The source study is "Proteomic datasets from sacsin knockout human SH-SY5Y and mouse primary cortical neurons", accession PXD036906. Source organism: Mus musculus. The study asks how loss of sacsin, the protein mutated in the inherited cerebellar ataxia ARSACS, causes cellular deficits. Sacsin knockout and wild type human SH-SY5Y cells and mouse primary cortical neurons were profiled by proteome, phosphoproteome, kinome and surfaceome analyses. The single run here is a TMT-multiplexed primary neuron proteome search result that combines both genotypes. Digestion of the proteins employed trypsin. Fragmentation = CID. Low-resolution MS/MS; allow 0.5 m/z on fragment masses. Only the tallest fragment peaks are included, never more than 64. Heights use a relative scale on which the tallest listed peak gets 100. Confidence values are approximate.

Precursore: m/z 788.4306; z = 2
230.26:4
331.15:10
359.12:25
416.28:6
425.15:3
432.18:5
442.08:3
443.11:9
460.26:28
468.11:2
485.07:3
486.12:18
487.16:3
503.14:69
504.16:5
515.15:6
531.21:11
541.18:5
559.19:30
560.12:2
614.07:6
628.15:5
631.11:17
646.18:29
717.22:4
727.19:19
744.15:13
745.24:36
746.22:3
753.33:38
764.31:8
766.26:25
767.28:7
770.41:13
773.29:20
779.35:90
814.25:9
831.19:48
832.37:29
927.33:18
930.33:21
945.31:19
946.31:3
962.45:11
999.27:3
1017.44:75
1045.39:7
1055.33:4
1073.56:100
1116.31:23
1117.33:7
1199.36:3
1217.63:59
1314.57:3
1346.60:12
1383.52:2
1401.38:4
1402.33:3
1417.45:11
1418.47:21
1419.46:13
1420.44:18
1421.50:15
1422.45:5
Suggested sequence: [TMT6plex]-ETVSVSLQPGSSR
P(correct): 99%
Other candidates: none in contention
Formula: C63[13C]4H115N18[15N]O24 | Share of listed intensity explained: 76% | Cleavages seen: 9 of 12 | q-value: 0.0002 | Protein match: Capping protein-inhibiting regulator of actin dynamics (Cracd, Q5PR69) | Location: 1183-1195 | Measured neutral mass: 1574.847 Da | Residues whose order the peaks leave open: P9-S11, S12-R13
Assigned peaks: 503.14: y5; 631.11: y6; 744.15: y7; 831.19: y8; 416.28: y8²⁺; 930.33: y9; 1017.44: y10; 1116.31: y11; 1217.63: y12; 359.12: b1; 460.26: b2; 559.19: b3; 646.18: b4; 745.24: b5; 945.31: b7; 1073.56: b8; 1314.57: b11; 485.07: y5-H2O; 486.12: y5-NH3; 614.07: y6-NH3; 999.27: y10-H2O; 442.08: b2-H2O; 443.11: b2-NH3; 541.18: b3-H2O; 628.15: b4-H2O; 927.33: b7-H2O; 1055.33: b8-H2O; 1383.52: b12-H2O; 331.15: a1; 432.18: a2; 531.21: a3; 717.22: a5; 1045.39: a8; 727.19: b5-H2O or y7-NH3; 814.25: b6-H2O or y8-NH3; 779.35: parent-H2O²⁺; 487.16: y5-NH3 13C; 504.16: y5 13C; 560.12: b3 13C; 746.22: b5 13C; 946.31: b7 13C; 1117.33: y11 13C